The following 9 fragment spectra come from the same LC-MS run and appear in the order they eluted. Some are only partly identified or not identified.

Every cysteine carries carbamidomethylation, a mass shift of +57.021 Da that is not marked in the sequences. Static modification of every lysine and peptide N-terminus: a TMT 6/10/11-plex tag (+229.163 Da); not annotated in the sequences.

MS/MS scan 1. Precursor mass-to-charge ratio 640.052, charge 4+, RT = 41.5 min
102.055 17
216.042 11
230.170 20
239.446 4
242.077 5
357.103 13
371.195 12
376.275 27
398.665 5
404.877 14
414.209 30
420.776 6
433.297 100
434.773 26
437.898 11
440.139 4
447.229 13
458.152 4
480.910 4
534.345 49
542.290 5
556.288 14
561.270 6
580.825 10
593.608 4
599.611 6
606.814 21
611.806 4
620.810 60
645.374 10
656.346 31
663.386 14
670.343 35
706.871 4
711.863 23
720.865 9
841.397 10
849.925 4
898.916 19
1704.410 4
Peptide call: SKGHY(ph)EVTGS(ph)DDETGK (65%) / SKGHY(ph)EVT(ph)GSDDETGK (35%)
Positional isomers that this scan does not fully resolve.
Labelled peaks under the best match: [(376.275, "y1 +K"), (433.297, "y2 +G"), (534.345, "y3 +T"), (663.386, "y4 +E"), (434.773, "b4^2"), (556.288, "b5^2 +Y(ph)"), (371.195, "b5^3"), (620.810, "b6^2 +E"), (414.209, "b6^3"), (670.343, "b7^2 +V"), (720.865, "b8^2 +T"), (480.910, "b8^3"), (645.374, "y4-H2O"), (611.806, "b6-H2O^2"), (711.863, "b8-H2O^2"), (841.397, "b11-H3PO4^2"), (898.916, "b12-H3PO4^2"), (102.055, "imm(E)"), (216.042, "imm(Y(ph))"), (230.170, "whole tag")]

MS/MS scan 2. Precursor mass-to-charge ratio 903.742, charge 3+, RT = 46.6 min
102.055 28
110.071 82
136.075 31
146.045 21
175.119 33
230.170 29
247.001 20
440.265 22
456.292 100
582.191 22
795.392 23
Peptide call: YLCEGTES(ph)PY(ph)QTGQLHPAIR (25%) / YLCEGT(ph)ESPY(ph)QTGQLHPAIR (10%) / YLCEGTES(ph)PYQT(ph)GQLHPAIR (5%) / YLCEGTESPY(ph)QT(ph)GQLHPAIR (5%) / something else (55%)
Positional isomers that this scan does not fully resolve.
Labelled peaks under the best match: [(175.119, "y1 +R"), (456.292, "y4 +PAI"), (795.392, "b4"), (102.055, "imm(E)"), (110.071, "imm(H)"), (136.075, "imm(Y)"), (230.170, "whole tag")]

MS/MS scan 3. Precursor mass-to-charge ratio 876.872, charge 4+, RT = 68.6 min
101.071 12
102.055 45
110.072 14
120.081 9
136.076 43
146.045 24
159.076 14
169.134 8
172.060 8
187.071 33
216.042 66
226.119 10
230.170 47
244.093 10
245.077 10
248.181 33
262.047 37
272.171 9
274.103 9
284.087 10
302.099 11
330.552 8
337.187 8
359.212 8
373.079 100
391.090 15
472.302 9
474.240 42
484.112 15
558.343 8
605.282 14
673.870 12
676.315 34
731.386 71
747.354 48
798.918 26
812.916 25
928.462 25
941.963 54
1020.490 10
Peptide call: EDMAALEKDYEEVGADSADGEDEGEEY(ph) (90%)
Formula: C137[13C]8H217N30[15N]2O64PS; Monoisotopic mass: 3503.4377 Da; Explained intensity: 76%
Labelled peaks: [(262.047, "y1 +Y(ph)"), (391.090, "y2 +E"), (359.212, "b1 +E"), (474.240, "b2 +D"), (605.282, "b3 +M"), (676.315, "b4 +A"), (747.354, "b5 +A"), (673.870, "b8^2 +LEK"), (731.386, "b9^2 +D"), (812.916, "b10^2 +Y"), (941.963, "b12^2 +EE"), (373.079, "y2-H2O"), (159.076, "internal SA"), (187.071, "internal AD"), (244.093, "internal GAD"), (245.077, "internal ED"), (274.103, "internal ADS"), (284.087, "internal DGE-H2O"), (302.099, "internal DGE"), (102.055, "imm(E)"), (136.076, "imm(Y)"), (216.042, "imm(Y(ph))"), (230.170, "whole tag")]

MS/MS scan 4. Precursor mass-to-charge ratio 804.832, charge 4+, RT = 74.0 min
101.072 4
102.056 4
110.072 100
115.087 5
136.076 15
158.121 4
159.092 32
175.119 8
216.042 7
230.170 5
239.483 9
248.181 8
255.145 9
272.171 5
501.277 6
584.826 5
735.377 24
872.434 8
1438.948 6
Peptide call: GGHTEVDNCRY(ph)TY(ph)SEWHSFTQPR (25%) / GGHT(ph)EVDNCRYTY(ph)SEWHSFTQPR (5%) / GGHT(ph)EVDNCRY(ph)TYSEWHSFTQPR (5%) / something else (65%)
Positional isomers that this scan does not fully resolve.
Labelled peaks under the best match: [(175.119, "y1 +R"), (272.171, "y2 +P"), (501.277, "y4 +TQ"), (735.377, "y6 +SF"), (872.434, "y7 +H"), (255.145, "y2-NH3"), (101.072, "imm(Q)"), (102.056, "imm(E)"), (110.072, "imm(H)"), (136.076, "imm(Y)"), (159.092, "imm(W)"), (216.042, "imm(Y(ph))"), (230.170, "whole tag")]

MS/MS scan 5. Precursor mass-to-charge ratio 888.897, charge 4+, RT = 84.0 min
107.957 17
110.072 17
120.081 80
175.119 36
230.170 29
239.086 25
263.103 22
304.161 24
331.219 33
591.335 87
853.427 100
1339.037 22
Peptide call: TPYFDAGASCTEQEM(ox)PRY(ph)HELPTLEER (35%) / TPYFDAGASCTEQEM(ox)PRYHELPT(ph)LEER (10%) / TPYFDAGAS(ph)CTEQEM(ox)PRYHELPTLEER (5%) / TPYFDAGASCT(ph)EQEM(ox)PRYHELPTLEER (5%) / something else (45%)
Positional isomers that this scan does not fully resolve.
Labelled peaks under the best match: [(175.119, "y1 +R"), (304.161, "y2 +E"), (331.219, "b1 +T"), (591.335, "b3 +PY"), (853.427, "b5 +FD"), (263.103, "internal FD"), (110.072, "imm(H)"), (120.081, "imm(F)"), (230.170, "whole tag")]

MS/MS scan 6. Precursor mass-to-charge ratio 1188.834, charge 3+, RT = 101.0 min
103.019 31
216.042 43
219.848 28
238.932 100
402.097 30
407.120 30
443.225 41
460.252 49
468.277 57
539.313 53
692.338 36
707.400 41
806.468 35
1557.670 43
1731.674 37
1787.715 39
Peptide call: THAVS(ph)VSETDDY(ph)AEIIDEEDTYTMPSTR (35%) / THAVSVS(ph)ETDDY(ph)AEIIDEEDTYTMPSTR (20%) / THAVSVSET(ph)DDY(ph)AEIIDEEDTYTMPSTR (10%) / THAVS(ph)VSET(ph)DDYAEIIDEEDTYTMPSTR (5%) / something else (30%)
Positional isomers that this scan does not fully resolve.
Labelled peaks under the best match: [(460.252, "y4"), (692.338, "y6 +TM"), (1557.670, "y13"), (468.277, "b2 +TH"), (539.313, "b3 +A"), (443.225, "y4-NH3"), (707.400, "b5-H3PO4"), (806.468, "b6-H3PO4"), (216.042, "imm(Y(ph))")]

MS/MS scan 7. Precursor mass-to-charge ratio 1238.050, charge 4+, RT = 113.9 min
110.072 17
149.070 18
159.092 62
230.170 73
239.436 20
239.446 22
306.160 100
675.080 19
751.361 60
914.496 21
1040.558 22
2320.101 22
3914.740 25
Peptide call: MAGFDGSAWDEEEEEPPDHQYY(ph)NDFPGKEPPLGGVVDMR (25%) / MAGFDGSAWDEEEEEPPDHQY(ph)YNDFPGKEPPLGGVVDMR (25%) / MAGFDGS(ph)AWDEEEEEPPDHQYYNDFPGKEPPLGGVVDMR (5%) / something else (45%)
Positional isomers that this scan does not fully resolve.
Labelled peaks under the best match: [(306.160, "y2 +MR"), (1040.558, "y10"), (914.496, "y15^2"), (751.361, "b5"), (110.072, "imm(H)"), (159.092, "imm(W)"), (230.170, "whole tag")]

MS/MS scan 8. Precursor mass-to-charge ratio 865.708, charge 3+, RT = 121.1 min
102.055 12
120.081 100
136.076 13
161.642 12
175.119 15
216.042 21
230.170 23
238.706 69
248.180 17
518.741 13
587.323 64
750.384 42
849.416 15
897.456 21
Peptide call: LEDYFETDSSY(ph)SDANNFIR (35%) / LEDYFETDSSYS(ph)DANNFIR (20%) / LEDYFET(ph)DSSYSDANNFIR (15%) / LEDYFETDS(ph)SYSDANNFIR (10%) / something else (20%)
Positional isomers that this scan does not fully resolve.
Labelled peaks under the best match: [(175.119, "y1 +R"), (849.416, "y7"), (587.323, "b3 +LED"), (750.384, "b4 +Y"), (897.456, "b5 +F"), (102.055, "imm(E)"), (120.081, "imm(F)"), (136.076, "imm(Y)"), (216.042, "imm(Y(ph))"), (230.170, "whole tag")]

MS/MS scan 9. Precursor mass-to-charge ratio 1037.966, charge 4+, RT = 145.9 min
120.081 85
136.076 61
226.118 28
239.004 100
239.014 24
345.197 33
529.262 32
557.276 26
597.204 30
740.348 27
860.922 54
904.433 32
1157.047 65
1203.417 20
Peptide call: DPDERPTFEYIQSFLEDY(ph)FTATEPQYQPGENL (25%) / DPDERPTFEYIQSFLEDYFTATEPQY(ph)QPGENL (25%) / something else (50%)
Positional isomers that this scan does not fully resolve.
Labelled peaks under the best match: [(529.262, "y5"), (345.197, "b1 +D"), (557.276, "b3 +PD"), (740.348, "b10^2"), (860.922, "b12^2 +IQ"), (904.433, "b13^2 +S"), (226.118, "internal PQ"), (120.081, "imm(F)"), (136.076, "imm(Y)")]

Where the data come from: Organism(s): Homo sapiens. Experimental condition: material: epithelial cells; health: HER2-positive breast cancer; extract: phosphotyrosine immunoprecipitation and IMAC phosphopeptide enrichment. The enzyme used for digestion was trypsin. Fragment spectra were generated by HCD and measured on Q Exactive.